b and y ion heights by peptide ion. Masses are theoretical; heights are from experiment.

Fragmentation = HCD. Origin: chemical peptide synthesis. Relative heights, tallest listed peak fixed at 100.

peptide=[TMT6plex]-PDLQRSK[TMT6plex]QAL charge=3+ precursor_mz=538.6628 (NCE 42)
132.102[12] y1
203.139[5] y2
420.250[6] b5++
442.250[100] b2
463.766[2] b6++
466.298[2] y6++
530.327[19] y7++
555.334[30] b3
586.869[61] y8++
642.395[2] b7++
644.383[8] y9++
683.393[11] b4
688.456[5] y4
706.425[3] b8++
775.488[14] y5
926.526[4] b6

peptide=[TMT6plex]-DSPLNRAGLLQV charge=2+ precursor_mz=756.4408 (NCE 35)
246.145[17] y2
345.197[100] b1
359.229[4] y3
432.229[41] b2
456.759[17] b6++
492.277[7] b7++
520.788[7] b8++
577.330[20] b9++
633.872[26] b10++
642.366[17] b4
697.901[35] b11++
870.516[4] y8
1080.652[17] y10
1153.653[2] b9
1167.684[35] y11
1266.737[4] b10

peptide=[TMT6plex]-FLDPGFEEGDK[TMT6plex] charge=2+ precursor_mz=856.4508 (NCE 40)
376.276[67] y1
377.239[72] b1
490.323[27] b2
548.324[21] y3
605.350[100] b3
677.367[11] y4
702.402[1] b4
759.424[3] b5
806.409[5] y5
906.492[1] b6
953.478[4] y6
1010.499[4] y7
1035.535[1] b7
1107.552[19] y8
1222.579[1] y9
1336.626[1] b10

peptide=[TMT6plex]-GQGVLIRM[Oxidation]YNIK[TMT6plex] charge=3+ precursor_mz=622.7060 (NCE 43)
287.192[19] b1
376.276[55] y1
415.250[23] b2
472.272[69] b3
477.308[9] b7++
489.360[21] y2
571.340[100] b4
603.403[15] y3
684.424[75] b5
766.466[10] y4
797.508[20] b6
1490.835[11] b11

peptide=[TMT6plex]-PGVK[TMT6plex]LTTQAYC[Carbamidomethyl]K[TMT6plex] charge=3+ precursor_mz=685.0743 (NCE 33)
268.657[4] y2++
350.189[4] y3++
376.276[39] y1
384.244[8] b2
420.789[34] b4++
449.736[1] y5++
477.331[46] b5++
483.313[15] b3
527.855[72] b6++
536.306[56] y2
578.379[50] b7++
642.408[100] b8++
677.927[95] b9++
699.370[58] y3
759.458[30] b10++
770.407[42] y4
785.955[19] y9++
835.489[5] y10++
839.474[8] b11++
864.000[12] y11++
898.465[15] y5
953.655[2] b5
999.513[17] y6
1054.703[3] b6
1100.561[11] y7
1155.750[2] b7
1213.645[7] y8
1283.809[2] b8

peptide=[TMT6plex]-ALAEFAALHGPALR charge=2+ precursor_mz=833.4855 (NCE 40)
175.119[38] y1
288.203[5] y2
301.207[100] b1
359.240[1] y3
414.291[55] b2
456.293[13] y4
485.328[33] b3
513.314[30] y5
577.332[5] b9++
605.843[6] b10++
614.371[52] b4
650.373[17] y6
654.369[1] b11++
689.888[3] b12++
746.430[6] b13++
761.440[31] b5
763.457[8] y7
832.477[38] b6
834.494[10] y8
903.514[42] b7
905.532[9] y9
1016.598[14] b8
1052.600[15] y10
1181.643[7] y11
1210.678[1] b10
1252.680[12] y12
1365.764[9] y13

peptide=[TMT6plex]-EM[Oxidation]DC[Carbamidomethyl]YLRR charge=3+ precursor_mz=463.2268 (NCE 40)
166.114[2] y2++
175.119[89] y1
222.656[4] y3++
304.187[8] y4++
331.220[22] y2
359.213[40] b1
384.203[100] y5++
441.716[12] y6++
444.304[6] y3
506.248[4] b2
607.367[3] y4
621.275[6] b3
767.398[2] y5
781.306[2] b4

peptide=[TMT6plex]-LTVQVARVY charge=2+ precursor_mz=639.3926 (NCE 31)
182.081[4] y1
281.150[10] y2
343.254[39] b1
437.251[4] y3
444.302[21] b2
499.321[100] b7++
543.370[26] b3
548.856[32] b8++
607.356[7] y5
671.429[63] b4
735.415[22] y6
770.497[37] b5
834.483[26] y7
841.534[24] b6
935.531[96] y8

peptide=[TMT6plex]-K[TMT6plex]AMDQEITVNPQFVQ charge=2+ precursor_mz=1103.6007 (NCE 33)
147.076[23] y1
246.145[7] y2
393.213[8] y3
587.428[17] b1
618.325[32] y5
637.863[32] b7++
658.465[5] b2
688.386[40] b8++
737.921[32] b9++
794.942[100] b10++
843.468[12] b11++
904.533[28] b4
907.498[18] b12++
981.032[12] b13++
1030.566[7] b14++
1032.591[7] b5
1161.634[18] b6
1274.718[19] b7
1375.766[19] b8
1474.834[19] b9
1588.877[28] b10

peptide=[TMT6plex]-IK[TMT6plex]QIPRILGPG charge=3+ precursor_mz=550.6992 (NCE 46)
173.092[91] y2
230.114[38] y3
343.254[26] b1
350.760[27] b2++
414.789[100] b3++
471.331[80] b4++
519.857[11] b5++
597.908[6] b6++
612.383[5] y6
654.422[12] y10++
700.512[8] b2
709.436[51] y7
739.503[3] b9++
822.520[11] y8
828.571[16] b3
941.655[10] b4
950.578[12] y9